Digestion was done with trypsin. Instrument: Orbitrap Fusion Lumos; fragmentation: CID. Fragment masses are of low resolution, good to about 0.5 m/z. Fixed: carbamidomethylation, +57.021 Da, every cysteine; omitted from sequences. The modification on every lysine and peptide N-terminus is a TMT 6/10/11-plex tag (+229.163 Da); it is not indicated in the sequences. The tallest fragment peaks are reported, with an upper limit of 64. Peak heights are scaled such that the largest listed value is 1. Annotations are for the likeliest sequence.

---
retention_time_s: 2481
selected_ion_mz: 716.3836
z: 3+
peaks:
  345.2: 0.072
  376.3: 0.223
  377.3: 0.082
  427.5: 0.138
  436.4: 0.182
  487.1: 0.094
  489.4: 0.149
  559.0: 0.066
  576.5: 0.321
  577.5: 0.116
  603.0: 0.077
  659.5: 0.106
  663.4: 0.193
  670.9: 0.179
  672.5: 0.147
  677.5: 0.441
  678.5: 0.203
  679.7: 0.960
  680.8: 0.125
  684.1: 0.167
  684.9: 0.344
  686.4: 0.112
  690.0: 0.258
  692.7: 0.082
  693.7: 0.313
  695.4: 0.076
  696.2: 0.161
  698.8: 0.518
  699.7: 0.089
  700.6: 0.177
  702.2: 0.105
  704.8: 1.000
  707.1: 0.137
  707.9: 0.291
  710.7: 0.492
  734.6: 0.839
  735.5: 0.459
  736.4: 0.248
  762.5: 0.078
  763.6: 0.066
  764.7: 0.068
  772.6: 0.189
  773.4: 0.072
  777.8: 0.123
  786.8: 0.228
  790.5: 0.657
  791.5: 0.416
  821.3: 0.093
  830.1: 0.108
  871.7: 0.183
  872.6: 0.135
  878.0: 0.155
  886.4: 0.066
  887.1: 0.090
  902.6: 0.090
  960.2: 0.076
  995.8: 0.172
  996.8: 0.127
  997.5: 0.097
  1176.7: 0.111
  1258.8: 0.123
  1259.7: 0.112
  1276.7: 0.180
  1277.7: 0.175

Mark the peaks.
y(1) +K	376.3
y(2) +L	489.4
y(3) +S	576.5
y(4) +T	677.5
y(5) +G	734.6
y(6) +H	871.7
y(6) 2+	436.4
y(7) 2+ +T	487.1
y(9) 2+ +GS	559.0
y(12) 2+ +PGS	679.7
b(1) +D	345.2
b(6)	790.5
b(12)	1276.7
b(16) 2+	830.1
b(17) 2+ +L	886.4
b(6)-H2O	772.6
a(6)	762.5
y(4)-H2O or b(5)-H2O	659.5
parent-H2O 3+	710.7
y(1) M+1	377.3
y(3) M+1	577.5
y(4) M+1	678.5
y(5) M+1	735.5
b(6)-H2O M+1	773.4
b(6) M+1	791.5
b(12) M+1	1277.7

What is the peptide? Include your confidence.
DSTGSLPGSGSTHGTSLK
Reliability: 99%

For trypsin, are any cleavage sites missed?
None.